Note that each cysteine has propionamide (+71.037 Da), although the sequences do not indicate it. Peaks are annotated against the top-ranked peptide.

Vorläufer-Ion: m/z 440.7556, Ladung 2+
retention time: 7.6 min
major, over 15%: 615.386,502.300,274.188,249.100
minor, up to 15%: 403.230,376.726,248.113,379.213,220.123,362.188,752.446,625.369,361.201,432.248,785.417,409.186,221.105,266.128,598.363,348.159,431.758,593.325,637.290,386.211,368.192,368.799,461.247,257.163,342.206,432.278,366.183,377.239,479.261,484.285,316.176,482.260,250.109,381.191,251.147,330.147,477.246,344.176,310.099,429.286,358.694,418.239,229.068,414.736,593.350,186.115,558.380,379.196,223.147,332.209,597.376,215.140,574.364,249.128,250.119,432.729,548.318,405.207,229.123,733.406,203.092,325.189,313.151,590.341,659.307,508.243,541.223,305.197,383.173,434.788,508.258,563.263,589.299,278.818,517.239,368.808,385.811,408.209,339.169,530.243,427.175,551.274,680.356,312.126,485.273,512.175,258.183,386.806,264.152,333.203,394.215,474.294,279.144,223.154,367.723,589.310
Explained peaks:
y2: 274.188
y3: 403.230
y4: 502.300
y5: 615.386
y6: 752.446
y6++: 376.726
b2: 266.128
b3: 379.213
y2-NH3: 257.163
y3-NH3: 386.211
y4-H2O: 484.285
y4-NH3: 485.273
y5-H2O: 597.376
y5-NH3: 598.363
y6-H2O++: 367.723
b2-H2O: 248.113
b2-NH3: 249.100
b3-H2O: 361.201
b3-NH3: 362.188
b4-NH3: 461.247
b5-H2O: 589.310
p-NH3++: 432.248
int. LVE: 342.206
int. HLVE: 479.261
Rank 1: QHLVEVR [98%]
Modified residues: none; Chemical formula: C38H65N13O11; Error: +4.5 ppm; Matched intensity: 62%; Protein's organism: Homo sapiens; Stretches of unproven order: V6-R7

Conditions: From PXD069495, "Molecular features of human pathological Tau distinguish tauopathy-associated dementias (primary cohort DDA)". The sample was prepared from Homo sapiens. Sample conditions: material: cerebral cortex; clinical group: Alzheimer disease; extract: sarkosyl-insoluble fraction. Proteolysis: trypsin. Spectrometer: timsTOF Pro.